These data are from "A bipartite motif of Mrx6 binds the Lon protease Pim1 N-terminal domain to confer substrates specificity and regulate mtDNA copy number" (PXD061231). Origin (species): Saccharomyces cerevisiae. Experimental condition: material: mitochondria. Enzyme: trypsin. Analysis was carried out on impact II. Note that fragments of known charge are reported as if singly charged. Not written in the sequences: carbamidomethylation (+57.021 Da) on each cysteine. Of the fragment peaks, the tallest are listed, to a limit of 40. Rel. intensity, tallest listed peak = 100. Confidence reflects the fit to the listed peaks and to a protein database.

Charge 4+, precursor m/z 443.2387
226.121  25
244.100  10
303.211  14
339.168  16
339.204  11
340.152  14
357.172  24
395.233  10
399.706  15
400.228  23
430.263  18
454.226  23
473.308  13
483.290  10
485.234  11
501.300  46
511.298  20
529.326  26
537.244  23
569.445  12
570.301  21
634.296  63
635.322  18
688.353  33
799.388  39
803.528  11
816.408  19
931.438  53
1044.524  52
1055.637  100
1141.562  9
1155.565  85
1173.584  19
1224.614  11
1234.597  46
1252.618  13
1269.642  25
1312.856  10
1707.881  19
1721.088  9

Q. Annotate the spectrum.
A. y2+ (303.211); y5+ (688.353); y6+ (816.408); y7+ (931.438); y8+ (1044.524); y10+ (1269.642); y10++ (635.322); b4+ (430.263); b5+ (501.300); y4-NH3+ (511.298); y6-NH3+ (799.388); y9-NH3+ (1155.565); y10-NH3+ (1252.618); b5-H2O+ (483.290); b11-H2O+ (1224.614); a5+ (473.308); PQLD internal (454.226); QLDQ internal (485.234)

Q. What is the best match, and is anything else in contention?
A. {"KISTAPQLDQCPQRK": 0.99}

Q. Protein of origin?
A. Small ribosomal subunit protein uS12m (MRPS12, P53732), residues 45 to 59.

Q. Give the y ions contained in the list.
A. y2, y5, y6, y7, y8 and y10.